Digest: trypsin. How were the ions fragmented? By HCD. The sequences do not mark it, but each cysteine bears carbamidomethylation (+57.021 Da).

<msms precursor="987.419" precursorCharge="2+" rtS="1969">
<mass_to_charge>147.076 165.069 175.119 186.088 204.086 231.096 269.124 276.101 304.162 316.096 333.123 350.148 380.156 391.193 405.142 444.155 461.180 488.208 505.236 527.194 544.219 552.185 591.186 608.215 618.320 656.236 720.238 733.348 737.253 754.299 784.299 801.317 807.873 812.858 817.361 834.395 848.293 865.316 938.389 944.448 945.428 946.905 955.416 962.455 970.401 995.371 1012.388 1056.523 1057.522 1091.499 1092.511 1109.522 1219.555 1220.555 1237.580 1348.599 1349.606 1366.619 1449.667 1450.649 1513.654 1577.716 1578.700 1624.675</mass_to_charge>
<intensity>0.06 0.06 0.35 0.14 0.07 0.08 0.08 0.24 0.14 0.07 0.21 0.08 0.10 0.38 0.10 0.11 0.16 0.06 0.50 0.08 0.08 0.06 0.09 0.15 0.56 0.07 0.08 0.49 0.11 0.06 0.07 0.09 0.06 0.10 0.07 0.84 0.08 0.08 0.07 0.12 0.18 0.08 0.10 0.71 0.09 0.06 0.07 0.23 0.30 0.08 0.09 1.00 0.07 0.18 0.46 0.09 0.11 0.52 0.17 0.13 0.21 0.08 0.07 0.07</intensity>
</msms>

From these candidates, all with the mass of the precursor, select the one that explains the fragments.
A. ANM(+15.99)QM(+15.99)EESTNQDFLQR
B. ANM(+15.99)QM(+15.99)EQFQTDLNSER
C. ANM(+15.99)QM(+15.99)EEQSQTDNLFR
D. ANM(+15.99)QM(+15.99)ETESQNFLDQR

Candidate B, ANM(+15.99)QM(+15.99)EQFQTDLNSER. For the b and y ions, the match counts are 9 for A, 19 for B, 9 for C and 9 for D.

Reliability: near certain
Fragment ions: 1109.522 (y9); 834.395 (y7); 962.455 (y8); 618.320 (y5); 1366.619 (y11); 505.236 (y4); 733.348 (y6); 1237.580 (y10); 391.193 (y3); 175.119 (y1); 276.101 (int. M(+15.99)Q); 1513.654 (y12); 333.123 (b3); 1220.555 (y10-NH3); 945.428 (y8-NH3); 1449.667 (y12-CH4SO); 461.180 (b4); 608.215 (b5); 186.088 (b2); 304.162 (y2); 944.448 (y8-H2O); 1349.606 (y11-NH3); 444.155 (b4-NH3); 737.253 (b6); 405.142 (int. QM(+15.99)E); 955.416 (precursor-CH4SO++); 801.317 (b7-CH4SO); 591.186 (b5-NH3); 1577.716 (y13-CH4SO); 865.316 (b7); 544.219 (b5-CH4SO); 720.238 (b6-NH3); 269.124 (b3-CH4SO); 848.293 (b7-NH3); 316.096 (b3-NH3); 1012.388 (b8); 817.361 (y7-NH3); 488.208 (y4-NH3)